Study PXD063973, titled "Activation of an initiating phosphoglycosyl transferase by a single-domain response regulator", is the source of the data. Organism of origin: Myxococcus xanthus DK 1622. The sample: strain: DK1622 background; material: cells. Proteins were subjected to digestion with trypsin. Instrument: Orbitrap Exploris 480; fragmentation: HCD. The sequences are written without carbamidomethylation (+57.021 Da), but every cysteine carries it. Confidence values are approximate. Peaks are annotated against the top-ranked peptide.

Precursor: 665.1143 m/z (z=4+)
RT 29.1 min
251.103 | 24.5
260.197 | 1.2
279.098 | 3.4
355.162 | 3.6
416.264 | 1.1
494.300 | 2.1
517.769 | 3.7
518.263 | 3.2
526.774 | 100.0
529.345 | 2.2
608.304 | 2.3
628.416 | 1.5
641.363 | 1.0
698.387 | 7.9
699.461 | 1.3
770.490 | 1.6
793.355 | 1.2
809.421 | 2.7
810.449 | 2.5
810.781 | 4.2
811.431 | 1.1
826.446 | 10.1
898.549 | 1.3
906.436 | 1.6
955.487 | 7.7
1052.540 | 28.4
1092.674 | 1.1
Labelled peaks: y23^3 iso1 (810.781), y23^3 (810.449), y4 (529.345), y7 (770.490), y5 (628.416), y8 (898.549), y3 (416.264)
Top candidate: VETGEVEAALGRHPDVVQAAVLLQR, probability 90%
Modified residues: none; Molecular formula: C115H193N35O37; Calculated mass: 2656.4297 Da; Precursor error: -0.6 ppm; Cleavages seen: 6 of 24
Likely co-fragmented peptide: DYPEQGFSFIK [z=2] - y2 (260.197), b2 (279.098), y4 (494.300), y5 (641.363), y6 (698.387), y7 (826.446), y8 (955.487), y9 (1052.540)